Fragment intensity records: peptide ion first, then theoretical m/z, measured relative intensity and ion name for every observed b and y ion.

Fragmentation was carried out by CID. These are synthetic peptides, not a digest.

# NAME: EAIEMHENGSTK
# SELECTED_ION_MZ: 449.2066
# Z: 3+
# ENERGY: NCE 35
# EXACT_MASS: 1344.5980
│ MZ │ Abundance │ label │
│ 147.113 │ 14 │ y1 │
│ 168.100 │ 19 │ y3²⁺ │
│ 201.087 │ 22 │ b2 │
│ 248.160 │ 22 │ y2 │
│ 314.171 │ 12 │ b3 │
│ 318.153 │ 10 │ y6²⁺ │
│ 386.683 │ 999 │ y7²⁺ │
│ 392.214 │ 82 │ y4 │
│ 420.681 │ 51 │ b7²⁺ │
│ 452.203 │ 797 │ y8²⁺ │
│ 477.703 │ 12 │ b8²⁺ │
│ 506.214 │ 84 │ b9²⁺ │
│ 506.257 │ 84 │ y5 │
│ 549.730 │ 19 │ b10²⁺ │
│ 573.266 │ 395 │ y10²⁺ │
│ 574.254 │ 44 │ b5 │
│ 600.253 │ 21 │ b11²⁺ │
│ 635.299 │ 214 │ y6 │
│ 711.313 │ 1 │ b6 │
│ 772.358 │ 60 │ y7 │
END

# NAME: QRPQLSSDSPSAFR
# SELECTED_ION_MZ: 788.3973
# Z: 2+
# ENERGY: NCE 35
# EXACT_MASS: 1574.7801
│ MZ │ Abundance │ label │
│ 285.167 │ 44 │ b2 │
│ 322.187 │ 8 │ y2 │
│ 382.220 │ 11 │ b3 │
│ 390.188 │ 26 │ y7²⁺ │
│ 393.224 │ 14 │ y3 │
│ 399.217 │ 16 │ b7²⁺ │
│ 477.220 │ 11 │ y9²⁺ │
│ 480.257 │ 10 │ y4 │
│ 500.246 │ 19 │ b9²⁺ │
│ 510.278 │ 12 │ b4 │
│ 577.309 │ 42 │ y5 │
│ 592.289 │ 31 │ b11²⁺ │
│ 623.362 │ 35 │ b5 │
│ 646.318 │ 61 │ y12²⁺ │
│ 664.341 │ 999 │ y6 │
│ 701.341 │ 56 │ b13²⁺ │
│ 710.394 │ 18 │ b6 │
│ 724.368 │ 140 │ y13²⁺ │
│ 797.426 │ 15 │ b7 │
│ 866.400 │ 51 │ y8 │
│ 912.453 │ 824 │ b8 │
│ 953.432 │ 43 │ y9 │
│ 999.485 │ 26 │ b9 │
│ 1066.516 │ 22 │ y10 │
│ 1096.538 │ 9 │ b10 │
│ 1183.570 │ 13 │ b11 │
│ 1194.575 │ 1 │ y11 │
│ 1254.607 │ 17 │ b12 │
│ 1291.628 │ 219 │ y12 │
│ 1401.676 │ 53 │ b13 │
│ 1447.729 │ 14 │ y13 │
END

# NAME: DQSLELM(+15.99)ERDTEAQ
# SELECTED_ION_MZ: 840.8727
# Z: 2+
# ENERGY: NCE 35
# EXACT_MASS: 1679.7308
│ MZ │ Abundance │ label │
│ 244.093 │ 21 │ b2 │
│ 331.125 │ 22 │ b3 │
│ 347.156 │ 24 │ y3 │
│ 444.209 │ 16 │ b4 │
│ 448.204 │ 15 │ y4 │
│ 498.209 │ 18 │ y8²⁺ │
│ 563.231 │ 44 │ y5 │
│ 573.251 │ 75 │ b5 │
│ 617.274 │ 9 │ b10²⁺ │
│ 619.272 │ 6 │ y10²⁺ │
│ 667.798 │ 62 │ b11²⁺ │
│ 675.814 │ 21 │ y11²⁺ │
│ 686.336 │ 75 │ b6 │
│ 719.330 │ 219 │ y12²⁺ │
│ 719.332 │ 219 │ y6 │
│ 732.320 │ 277 │ b12²⁺ │
│ 767.838 │ 999 │ b13²⁺ │
│ 783.359 │ 71 │ y13²⁺ │
│ 833.371 │ 35 │ b7 │
│ 848.374 │ 96 │ y7 │
│ 962.414 │ 92 │ b8 │
│ 995.410 │ 166 │ y8 │
│ 1108.494 │ 173 │ y9 │
│ 1118.515 │ 143 │ b9 │
│ 1233.542 │ 69 │ b10 │
│ 1237.536 │ 149 │ y10 │
│ 1334.589 │ 156 │ b11 │
│ 1350.621 │ 22 │ y11 │
│ 1437.653 │ 61 │ y12 │
│ 1463.632 │ 431 │ b12 │
│ 1534.669 │ 275 │ b13 │
END

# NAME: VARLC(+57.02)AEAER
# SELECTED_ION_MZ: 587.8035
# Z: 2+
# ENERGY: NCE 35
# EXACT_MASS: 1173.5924
│ MZ │ Abundance │ label │
│ 171.113 │ 15 │ b2 │
│ 175.119 │ 171 │ y1 │
│ 288.143 │ 11 │ y5²⁺ │
│ 304.162 │ 42 │ y2 │
│ 327.214 │ 155 │ b3 │
│ 336.187 │ 9 │ b6²⁺ │
│ 368.158 │ 11 │ y6²⁺ │
│ 375.199 │ 680 │ y3 │
│ 400.708 │ 24 │ b7²⁺ │
│ 436.226 │ 43 │ b8²⁺ │
│ 440.298 │ 54 │ b4 │
│ 500.748 │ 51 │ b9²⁺ │
│ 502.751 │ 238 │ y8²⁺ │
│ 504.241 │ 101 │ y4 │
│ 538.269 │ 88 │ y9²⁺ │
│ 575.278 │ 303 │ y5 │
│ 600.329 │ 104 │ b5 │
│ 671.366 │ 155 │ b6 │
│ 735.309 │ 487 │ y6 │
│ 800.408 │ 999 │ b7 │
│ 848.393 │ 685 │ y7 │
│ 871.445 │ 328 │ b8 │
│ 1000.488 │ 999 │ b9 │
│ 1004.494 │ 8 │ y8 │
│ 1075.531 │ 2 │ y9 │
END

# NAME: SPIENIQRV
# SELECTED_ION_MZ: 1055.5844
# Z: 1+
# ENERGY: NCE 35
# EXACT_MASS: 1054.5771
│ MZ │ Abundance │ label │
│ 298.176 │ 7 │ b3 │
│ 402.246 │ 34 │ y3 │
│ 427.219 │ 29 │ b4 │
│ 515.330 │ 40 │ y4 │
│ 541.262 │ 91 │ b5 │
│ 629.373 │ 999 │ y5 │
│ 654.346 │ 184 │ b6 │
│ 758.416 │ 70 │ y6 │
│ 782.404 │ 57 │ b7 │
│ 871.500 │ 79 │ y7 │
│ 938.505 │ 500 │ b8 │
│ 968.552 │ 51 │ y8 │
END

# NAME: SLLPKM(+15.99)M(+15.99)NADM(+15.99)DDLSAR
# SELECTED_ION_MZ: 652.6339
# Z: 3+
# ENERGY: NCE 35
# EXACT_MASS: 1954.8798
│ MZ │ Abundance │ label │
│ 201.123 │ 45 │ b2 │
│ 223.640 │ 1 │ y4²⁺ │
│ 246.156 │ 4 │ y2 │
│ 270.181 │ 5 │ b5²⁺ │
│ 281.153 │ 2 │ y5²⁺ │
│ 314.207 │ 88 │ b3 │
│ 333.188 │ 16 │ y3 │
│ 411.260 │ 6 │ b4 │
│ 412.184 │ 14 │ y7²⁺ │
│ 417.217 │ 1 │ b7²⁺ │
│ 446.272 │ 18 │ y4 │
│ 469.698 │ 12 │ y8²⁺ │
│ 474.238 │ 9 │ b8²⁺ │
│ 505.216 │ 10 │ y9²⁺ │
│ 509.757 │ 23 │ b9²⁺ │
│ 539.355 │ 6 │ b5 │
│ 561.299 │ 17 │ y5 │
│ 562.238 │ 11 │ y10²⁺ │
│ 567.270 │ 24 │ b10²⁺ │
│ 640.788 │ 40 │ b11²⁺ │
│ 676.326 │ 25 │ y6 │
│ 686.391 │ 3 │ b6 │
│ 698.301 │ 4 │ b12²⁺ │
│ 709.273 │ 6 │ y12²⁺ │
│ 755.815 │ 21 │ b13²⁺ │
│ 773.321 │ 11 │ y13²⁺ │
│ 821.847 │ 999 │ y14²⁺ │
│ 823.361 │ 57 │ y7 │
│ 833.426 │ 24 │ b7 │
│ 855.873 │ 13 │ b15²⁺ │
│ 878.389 │ 228 │ y15²⁺ │
│ 891.391 │ 5 │ b16²⁺ │
│ 938.388 │ 64 │ y8 │
│ 947.469 │ 28 │ b8 │
│ 1009.425 │ 7 │ y9 │
│ 1018.506 │ 22 │ b9 │
│ 1123.468 │ 3 │ y10 │
│ 1133.533 │ 4 │ b10 │
│ 1270.504 │ 1 │ y11 │
│ 1417.539 │ 1 │ y12 │
END